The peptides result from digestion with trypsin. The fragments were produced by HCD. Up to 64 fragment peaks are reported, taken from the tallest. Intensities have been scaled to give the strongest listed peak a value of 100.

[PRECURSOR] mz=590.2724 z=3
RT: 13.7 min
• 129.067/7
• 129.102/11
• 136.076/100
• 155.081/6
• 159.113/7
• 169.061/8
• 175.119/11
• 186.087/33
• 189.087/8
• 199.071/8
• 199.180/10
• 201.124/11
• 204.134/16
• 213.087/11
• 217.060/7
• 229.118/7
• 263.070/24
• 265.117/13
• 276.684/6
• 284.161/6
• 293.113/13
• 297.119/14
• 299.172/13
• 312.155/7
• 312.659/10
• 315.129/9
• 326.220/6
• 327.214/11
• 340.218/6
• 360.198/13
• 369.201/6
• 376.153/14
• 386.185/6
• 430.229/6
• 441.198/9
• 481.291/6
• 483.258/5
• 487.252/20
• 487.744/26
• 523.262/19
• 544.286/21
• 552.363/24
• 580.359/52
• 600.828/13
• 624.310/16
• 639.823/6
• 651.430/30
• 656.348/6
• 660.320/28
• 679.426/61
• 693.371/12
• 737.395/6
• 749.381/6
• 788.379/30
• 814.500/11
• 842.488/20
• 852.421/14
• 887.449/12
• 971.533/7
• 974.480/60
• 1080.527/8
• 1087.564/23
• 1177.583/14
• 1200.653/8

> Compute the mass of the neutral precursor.
Neutral mass = 3 × (m/z − 1.00728) = 1767.795 Da.

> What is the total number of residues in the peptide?
Residue count: 16.

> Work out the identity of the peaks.
204.134 y2; 430.229 y4; 487.252 y5; 624.310 y6; 312.659 y6^2+; 737.395 y7; 369.201 y7^2+; 852.421 y8; 483.258 y9^2+; 1080.527 y10; 1177.583 y11; 639.823 y12^2+; 263.070 b2; 376.153 b3; 129.102 y1-H2O; 360.198 y7-H2O^2+; 199.071 b2-CH4SO; 312.155 b3-CH4SO

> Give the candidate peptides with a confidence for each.
M[+15.9949]DIDTPDIDIHGPEGK (confident, 99%)
Likely also present: GLRPGVVYEGQLISVQHYGQR, 4+, precursor 589.82. Ions: 175.119 y1; 327.214 b3; 481.291 b5; 523.262 y4; 580.359 b6; 660.320 y5; 679.426 b7; 788.379 y6; 842.488 b8; 887.449 y7; 971.533 b9; 974.480 y8; 1087.564 y9; 1200.653 y10